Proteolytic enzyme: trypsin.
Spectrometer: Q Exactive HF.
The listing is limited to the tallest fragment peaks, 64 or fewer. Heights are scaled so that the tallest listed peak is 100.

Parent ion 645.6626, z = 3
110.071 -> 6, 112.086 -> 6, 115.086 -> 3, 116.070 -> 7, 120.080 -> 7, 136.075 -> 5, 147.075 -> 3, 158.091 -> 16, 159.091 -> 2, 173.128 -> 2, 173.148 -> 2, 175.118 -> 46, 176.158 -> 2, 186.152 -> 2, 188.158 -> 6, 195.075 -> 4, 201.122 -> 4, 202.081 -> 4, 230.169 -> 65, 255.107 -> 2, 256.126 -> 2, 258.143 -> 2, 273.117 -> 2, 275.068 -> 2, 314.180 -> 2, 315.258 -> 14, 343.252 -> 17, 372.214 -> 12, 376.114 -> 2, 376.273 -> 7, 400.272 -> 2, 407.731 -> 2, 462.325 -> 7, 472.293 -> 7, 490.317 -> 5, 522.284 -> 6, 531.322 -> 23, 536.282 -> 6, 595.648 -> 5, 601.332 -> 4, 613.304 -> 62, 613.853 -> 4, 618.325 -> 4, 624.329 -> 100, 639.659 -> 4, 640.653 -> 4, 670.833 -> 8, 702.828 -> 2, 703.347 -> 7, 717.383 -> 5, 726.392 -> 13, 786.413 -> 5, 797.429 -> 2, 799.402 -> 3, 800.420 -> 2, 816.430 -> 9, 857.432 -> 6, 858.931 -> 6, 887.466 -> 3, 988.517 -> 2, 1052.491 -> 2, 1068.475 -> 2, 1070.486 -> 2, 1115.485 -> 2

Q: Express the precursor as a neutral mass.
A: 1933.966 Da, i.e. (m/z − 1.00728) × 3.

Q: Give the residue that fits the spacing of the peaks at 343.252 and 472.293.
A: The gap equals 129.041 and corresponds to glutamate (E), which has a residue mass of 129.043.

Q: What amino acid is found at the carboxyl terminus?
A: That is arginine (R).

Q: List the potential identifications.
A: (tmt)-IERDAQEM(ox)ADSLGVR
Chance of being right: 99%

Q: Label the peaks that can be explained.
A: 175.118 y1, 531.322 y5, 717.383 y7, 343.252 b1, 472.293 b2, 372.214 b4^2, 407.731 b5^2, 536.282 b7^2, 702.828 b10^2, 158.091 y1-17, 314.180 y3-17, 800.420 y8-64, 726.392 b4-17, 797.429 b5-17, 315.258 a1, 624.329 prec-64^3, 639.659 prec-18^3, 258.143 int(SLG), 112.086 R-17 immonium, 230.169 cleaved tag

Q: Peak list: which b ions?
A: b1, b2, b4, b5, b7 and b10.

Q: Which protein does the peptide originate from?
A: Eukaryotic translation initiation factor 5B (Eif5b, Q05D44, Mus musculus), residues 1037 to 1051; it is shared, with other genes numbering 3.

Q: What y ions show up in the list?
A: y1, y5 and y7.